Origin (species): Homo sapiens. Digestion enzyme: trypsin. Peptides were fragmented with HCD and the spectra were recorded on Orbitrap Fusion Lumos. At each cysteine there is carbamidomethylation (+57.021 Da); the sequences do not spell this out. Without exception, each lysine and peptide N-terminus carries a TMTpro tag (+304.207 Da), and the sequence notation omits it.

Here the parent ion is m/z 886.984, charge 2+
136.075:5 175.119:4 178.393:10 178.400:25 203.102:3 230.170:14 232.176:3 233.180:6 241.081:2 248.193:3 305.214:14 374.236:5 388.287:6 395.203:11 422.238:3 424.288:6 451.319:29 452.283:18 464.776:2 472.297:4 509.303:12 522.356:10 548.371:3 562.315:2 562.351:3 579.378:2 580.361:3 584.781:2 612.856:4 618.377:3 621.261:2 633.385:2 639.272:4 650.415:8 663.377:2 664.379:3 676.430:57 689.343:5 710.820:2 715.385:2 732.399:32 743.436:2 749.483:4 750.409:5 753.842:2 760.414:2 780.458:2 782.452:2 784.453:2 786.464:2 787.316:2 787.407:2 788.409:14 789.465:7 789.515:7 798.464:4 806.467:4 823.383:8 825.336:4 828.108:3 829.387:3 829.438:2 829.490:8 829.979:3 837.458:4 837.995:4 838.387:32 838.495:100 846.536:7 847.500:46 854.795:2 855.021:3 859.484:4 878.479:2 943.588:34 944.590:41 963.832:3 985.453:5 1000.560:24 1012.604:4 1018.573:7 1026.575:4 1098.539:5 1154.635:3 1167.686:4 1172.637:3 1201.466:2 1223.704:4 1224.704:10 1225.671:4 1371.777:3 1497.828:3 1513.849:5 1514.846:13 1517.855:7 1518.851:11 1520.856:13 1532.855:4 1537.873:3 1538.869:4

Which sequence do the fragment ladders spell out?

Since the precursor at m/z 886.984 has charge 2+, its neutral mass is 1771.953 Da.

The y series goes from the C-terminus, and its starting value is water plus a proton (19.018):
y1 451.319: +432.301 = K(+304.21)
y2 522.356: +71.037 = A
y3 650.415: +128.059 = Q
y4 749.483: +99.068 = V
y5 846.536: +97.053 = P
y6 943.588: +97.052 = P
Gap between the last y ion and the whole peptide (MH+): 829.37 = residues not identified by this step

b ions, from the N-terminus, starting at a proton (1.007):
b1 452.283: +451.276 = F with the terminal +304.21
b2 509.303: +57.020 = G
b4 663.377: +154.074 = possibly G + P (order not shown)

Between the cleavages of b 663.377 and y 943.588, by the precursor mass: 167.00 = S(+79.97)

Putting the steps together: FG{154.074}S(+79.97)PPVQAK. This is not a full sequence.

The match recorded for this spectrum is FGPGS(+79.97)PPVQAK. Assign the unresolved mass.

PG accounts for the 154.074 gap (calc. 154.074).
Total: 1771.952 Da calculated, 1771.953 Da from the precursor.

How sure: 99%
Matched peaks: 451.319 -> y1 +K, 522.356 -> y2 +A, 650.415 -> y3 +Q, 749.483 -> y4 +V, 846.536 -> y5 +P, 943.588 -> y6 +P, 472.297 -> y6 2+, 452.283 -> b1 +F, 509.303 -> b2 +G, 663.377 -> b4 +PG, 633.385 -> y3-NH3, 1012.604 -> y7-H3PO4, 1223.704 -> y10-H3PO4, 732.399 -> b5-H3PO4, 424.288 -> a1, 837.995 -> precursor-H3PO4 2+, 422.238 -> int. PPVQ, 305.214 -> intact tag, 944.590 -> y6 isotope